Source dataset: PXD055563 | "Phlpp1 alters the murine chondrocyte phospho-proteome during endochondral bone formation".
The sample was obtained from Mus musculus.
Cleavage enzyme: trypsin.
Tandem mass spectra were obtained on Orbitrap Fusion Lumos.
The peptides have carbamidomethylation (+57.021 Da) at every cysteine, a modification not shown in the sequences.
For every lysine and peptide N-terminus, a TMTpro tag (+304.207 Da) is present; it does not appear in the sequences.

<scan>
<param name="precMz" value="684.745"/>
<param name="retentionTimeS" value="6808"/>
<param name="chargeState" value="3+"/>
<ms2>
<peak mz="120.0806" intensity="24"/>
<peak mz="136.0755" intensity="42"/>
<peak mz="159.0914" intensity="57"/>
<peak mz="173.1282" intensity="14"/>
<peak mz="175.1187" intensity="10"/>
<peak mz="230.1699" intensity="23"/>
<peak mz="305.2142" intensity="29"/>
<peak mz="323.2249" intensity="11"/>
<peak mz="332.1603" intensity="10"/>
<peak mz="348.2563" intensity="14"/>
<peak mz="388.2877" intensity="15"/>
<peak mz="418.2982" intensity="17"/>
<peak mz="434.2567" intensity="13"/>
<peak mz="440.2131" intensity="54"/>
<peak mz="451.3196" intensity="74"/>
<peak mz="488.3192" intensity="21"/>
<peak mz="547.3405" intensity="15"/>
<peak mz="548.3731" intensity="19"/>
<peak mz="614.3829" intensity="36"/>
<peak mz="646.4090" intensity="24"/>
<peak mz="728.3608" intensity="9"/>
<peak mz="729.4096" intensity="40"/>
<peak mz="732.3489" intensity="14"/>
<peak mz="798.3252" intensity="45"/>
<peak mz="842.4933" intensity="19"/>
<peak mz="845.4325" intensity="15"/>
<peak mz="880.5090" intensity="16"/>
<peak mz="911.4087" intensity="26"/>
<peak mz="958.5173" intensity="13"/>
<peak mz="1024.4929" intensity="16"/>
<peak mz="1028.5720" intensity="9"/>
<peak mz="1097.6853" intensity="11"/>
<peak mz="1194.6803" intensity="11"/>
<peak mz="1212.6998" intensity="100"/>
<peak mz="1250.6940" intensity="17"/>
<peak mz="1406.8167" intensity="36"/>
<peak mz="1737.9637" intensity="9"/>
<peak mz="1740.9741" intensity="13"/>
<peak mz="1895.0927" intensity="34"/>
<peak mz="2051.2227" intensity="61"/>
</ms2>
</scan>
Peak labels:
451.3196	y1
548.3731	y2
1406.8167	y10
434.2567	b1
547.3405	b2
646.4090	b3
305.2142	intact tag
Best match: ELVPPDTLLSLPK plus a sodium ion in place of a proton (+21.982 Da), site not determined
Match probability: 0.90
Protein: Rho guanine nucleotide exchange factor 1 (Arhgef1, Q61210) | Protein positions: 399-411 | Neutral mass: 2051.213 Da